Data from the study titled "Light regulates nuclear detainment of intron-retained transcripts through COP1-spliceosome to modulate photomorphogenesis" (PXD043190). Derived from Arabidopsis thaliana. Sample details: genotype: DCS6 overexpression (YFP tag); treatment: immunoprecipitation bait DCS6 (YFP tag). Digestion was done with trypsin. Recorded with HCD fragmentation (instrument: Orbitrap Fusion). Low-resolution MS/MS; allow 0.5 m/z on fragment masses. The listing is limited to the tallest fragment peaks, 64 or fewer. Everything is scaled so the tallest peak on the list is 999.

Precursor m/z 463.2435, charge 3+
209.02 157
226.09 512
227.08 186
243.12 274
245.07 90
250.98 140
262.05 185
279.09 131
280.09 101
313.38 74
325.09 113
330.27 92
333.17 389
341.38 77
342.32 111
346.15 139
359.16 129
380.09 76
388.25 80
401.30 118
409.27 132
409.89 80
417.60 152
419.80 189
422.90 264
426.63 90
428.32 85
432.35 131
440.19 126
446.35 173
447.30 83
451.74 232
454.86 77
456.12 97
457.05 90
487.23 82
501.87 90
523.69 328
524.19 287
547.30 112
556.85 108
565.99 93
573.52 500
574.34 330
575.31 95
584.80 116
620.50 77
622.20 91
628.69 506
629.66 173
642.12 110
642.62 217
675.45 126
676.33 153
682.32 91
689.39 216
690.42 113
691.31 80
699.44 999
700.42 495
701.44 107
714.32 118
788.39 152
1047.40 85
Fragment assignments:
262.05  y2 +DK
333.17  y3 +A
446.35  y4 +L
574.34  y5 +K
689.39  y6 +D
409.27  y7(2+) +K
523.69  y9(2+) +ND
573.52  y10(2+) +V
243.12  b2 +NQ
699.44  b6
226.09  b2-17
341.38  b6-18(2+)
575.31  y5+i
690.42  y6+i
700.42  b6+i
Best candidate: NQVNDKDKLADK
Chance of being right: 99%
PTMs: none; Chemical formula: C57H98N18O22; Theoretical neutral mass: 1386.7103 Da; Error: -1.2 ppm; Bond coverage: 8 of 11; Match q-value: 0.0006; Neutral mass: 1386.709 Da; Stretches of unproven order: N1-Q2, N4-D5, D11-K12